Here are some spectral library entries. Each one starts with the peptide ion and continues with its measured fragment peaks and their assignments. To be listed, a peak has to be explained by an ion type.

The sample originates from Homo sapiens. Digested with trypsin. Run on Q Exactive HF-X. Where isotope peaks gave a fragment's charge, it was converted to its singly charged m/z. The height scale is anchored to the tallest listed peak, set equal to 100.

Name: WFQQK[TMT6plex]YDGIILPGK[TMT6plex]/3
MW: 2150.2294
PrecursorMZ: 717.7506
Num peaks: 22
101.071 6 imm(Q)
120.081 16 imm(F)
136.076 8 imm(Y)
159.092 25 imm(W)
230.171 54 tag ion
276.134 4 int FQ
286.140 3 int DGI
306.161 10 a2+
334.156 4 b2+
336.120 3 int YDG
376.277 27 y1+
433.298 20 y2+
486.326 3 int QK[TMT6plex]
530.351 100 y3+
614.384 4 int QQK[TMT6plex]
636.357 3 int K[TMT6plex]YD
643.435 15 y4+
756.520 5 y5+
761.455 2 int FQQK[TMT6plex]
764.416 3 int QK[TMT6plex]YD
947.531 2 b5+
1282.645 3 b8+
Estimated confidence: very strong, 99%

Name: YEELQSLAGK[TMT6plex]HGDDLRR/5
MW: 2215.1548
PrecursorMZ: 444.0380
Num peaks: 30
101.071 11 imm(Q)
102.055 14 imm(E)
110.072 34 imm(H)
112.087 6 imm(R-NH3)
136.076 100 imm(Y)
158.093 5 y1-NH3+
173.129 13 int SL-CO
175.120 41 y1+
201.124 5 int SL
222.656 41 y3++
230.171 36 tag ion
231.098 5 int EE-CO
241.083 5 int EE-H2O
259.093 6 int EE
265.119 34 a2+
293.114 25 b2+
415.288 8 int GK[TMT6plex]
422.157 14 b3+
434.727 7 y7++
486.325 10 int AGK[TMT6plex]
559.333 19 y4+
714.355 5 y6-NH3+
731.381 7 y6+
1282.722 16 y9+
1336.739 11 y10-NH3+
1353.758 44 y10+
1466.842 9 y11+
1535.861 6 y12-H2O+
1553.876 22 y12+
1664.909 18 y13-NH3+
Estimated confidence: very strong, 99%

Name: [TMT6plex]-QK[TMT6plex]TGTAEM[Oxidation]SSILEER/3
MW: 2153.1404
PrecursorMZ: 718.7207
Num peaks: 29
158.093 10 y1-NH3+
175.119 73 y1+
230.171 100 tag ion
304.162 76 y2+
330.235 11 a1+
358.230 18 b1+
546.290 10 y4+
687.494 10 a2+
715.489 16 b2+
746.407 20 y6+
788.541 14 a3+
816.536 9 b3+
833.438 23 y7+
873.558 14 b4+
916.477 20 y8-CH4SO+
946.611 26 a5+
974.606 32 b5+
1017.649 15 a6+
1045.519 12 y9-CH4SO+
1045.643 35 b6+
1116.555 9 y10-CH4SO+
1146.691 50 a7+
1174.686 58 b7+
1257.725 18 b8-CH4SO+
1321.724 8 b8+
1431.788 47 b10-CH4SO+
1477.775 12 b10-H2O+
1495.787 13 b10+
1544.874 20 b11-CH4SO+
Estimated confidence: very strong, 99%

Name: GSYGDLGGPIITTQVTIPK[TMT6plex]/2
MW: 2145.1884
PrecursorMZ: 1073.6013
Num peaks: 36
101.071 1 imm(Q)
136.076 9 imm(Y)
155.082 2 int GP
183.150 9 int PI-CO
211.144 5 int PI
212.103 3 int GGP
215.139 2 int IT
221.092 1 int YG
228.135 2 int QV
230.114 3 int TQ
230.171 11 tag ion
268.166 3 int GPI
290.115 3 b3-H2O+
311.172 2 int TQV-H2O
313.152 2 int TTQ-H2O
324.229 3 int PII
325.188 5 int LGGP
329.182 2 int TQV
331.162 2 int TTQ
336.120 7 int YGD
365.145 1 b4+
376.276 9 y1+
430.230 3 int TTQV
462.163 3 b5-H2O+
473.329 100 y2+
480.173 1 b5+
575.247 2 b6-H2O+
586.414 7 y3+
632.269 1 b7-H2O+
687.462 10 y4+
689.290 1 b8-H2O+
786.530 5 y5+
914.590 2 y6+
1015.638 2 y7+
1116.685 5 y8+
1229.769 2 y9+
Estimated confidence: very strong, 99%